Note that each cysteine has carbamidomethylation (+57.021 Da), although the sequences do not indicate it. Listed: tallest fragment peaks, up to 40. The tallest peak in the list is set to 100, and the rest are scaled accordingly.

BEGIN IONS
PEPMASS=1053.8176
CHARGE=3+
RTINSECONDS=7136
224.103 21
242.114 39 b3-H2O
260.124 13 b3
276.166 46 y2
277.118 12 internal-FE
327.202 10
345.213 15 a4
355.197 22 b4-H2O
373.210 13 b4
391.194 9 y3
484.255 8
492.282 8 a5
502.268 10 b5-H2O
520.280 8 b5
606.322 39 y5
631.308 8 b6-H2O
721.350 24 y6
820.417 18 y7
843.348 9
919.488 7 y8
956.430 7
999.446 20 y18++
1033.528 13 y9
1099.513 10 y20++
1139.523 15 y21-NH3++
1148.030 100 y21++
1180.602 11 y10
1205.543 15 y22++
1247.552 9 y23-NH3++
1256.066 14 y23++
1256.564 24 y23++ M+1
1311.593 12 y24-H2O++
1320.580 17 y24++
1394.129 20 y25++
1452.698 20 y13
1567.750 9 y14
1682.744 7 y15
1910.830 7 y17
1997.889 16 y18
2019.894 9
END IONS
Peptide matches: {"ATSLFETDPSISNNDDSGQFNVVDSKDTR": "99%"}
Modifications: none
Calculated mass: 3158.4276 Da
Error: +1.1 ppm
Explained intensity: 91%
Precursor neutral mass: 3158.431 Da
Order not shown by the fragments: A1-S3, S10-I11, S17-Q19, S25-K26, T28-R29

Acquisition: The sample originates from Staphylococcus aureus. Cytoplasmic protein extracts from cells grown 6 h, trypsin digestion, label-free spectral count nanoLC-MS/MS (TripleTOF 5600 or Q Exactive), in triplicate. Recorded for this sample: material: cytoplasmic proteins; method: label-free nanoLC-MS/MS. The proteins underwent trypsin digestion.